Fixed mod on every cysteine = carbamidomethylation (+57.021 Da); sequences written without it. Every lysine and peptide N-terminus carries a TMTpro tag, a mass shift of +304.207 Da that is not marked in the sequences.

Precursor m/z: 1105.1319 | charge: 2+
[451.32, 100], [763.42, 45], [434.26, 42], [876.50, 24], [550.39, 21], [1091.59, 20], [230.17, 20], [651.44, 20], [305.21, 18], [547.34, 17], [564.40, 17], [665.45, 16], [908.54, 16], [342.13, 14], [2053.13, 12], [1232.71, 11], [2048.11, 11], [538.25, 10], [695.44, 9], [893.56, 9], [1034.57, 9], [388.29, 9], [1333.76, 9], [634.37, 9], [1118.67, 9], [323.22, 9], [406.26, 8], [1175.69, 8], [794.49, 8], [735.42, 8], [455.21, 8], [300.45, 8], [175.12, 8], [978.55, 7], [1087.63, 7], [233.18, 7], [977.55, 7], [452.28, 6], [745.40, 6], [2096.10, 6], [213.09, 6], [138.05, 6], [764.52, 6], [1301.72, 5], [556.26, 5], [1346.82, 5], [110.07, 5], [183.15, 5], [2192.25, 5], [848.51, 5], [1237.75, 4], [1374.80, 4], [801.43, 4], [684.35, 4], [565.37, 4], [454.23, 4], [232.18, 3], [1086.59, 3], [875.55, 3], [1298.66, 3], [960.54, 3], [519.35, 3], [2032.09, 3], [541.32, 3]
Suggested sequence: EISEITGGPINETLK
Conf.: very strong
Competing matches: none
PTMs: only the fixed ones | Molecular formula: C85[13C]14H167N19[15N]4O32 | Monoisotopic mass: 2208.2499 Da | Error: -0.3 ppm | Matched intensity: 61% | Neutral mass: 2208.249 Da
Marked peaks:
mz,ion
305.21,intact tag
406.26,a1
434.26,b1
451.32,y1
454.23,PINE internal
519.35,a2
547.34,b2
564.40,y2
634.37,b3
665.45,y3
735.42,a4
745.40,b4-H2O
763.42,b4
794.49,y4
848.51,a5
876.50,b5
908.54,y5
977.55,b6
978.55,b6 13C
1034.57,b7
1091.59,b8
1118.67,y7
1175.69,y8
1232.71,y9
1301.72,b10
1333.76,y10

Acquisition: Sample from Homo sapiens. Heart tissue reduced/alkylated (TCEP, chloroacetamide), SP3 Lys-C/trypsin digestion, TiO2 then Fe-NTA phosphopeptide enrichment, TMTpro labelling, high-pH reversed-phase fractionation into 12 fractions, nanoLC C18 on Q Exactive HF-X, DDA top15 HCD. Digestion enzyme: trypsin. Tandem mass spectra were obtained on Q Exactive HF-X. The peak lists were processed by MaxQuant, which moves fragments of known charge to their 1+ m/z.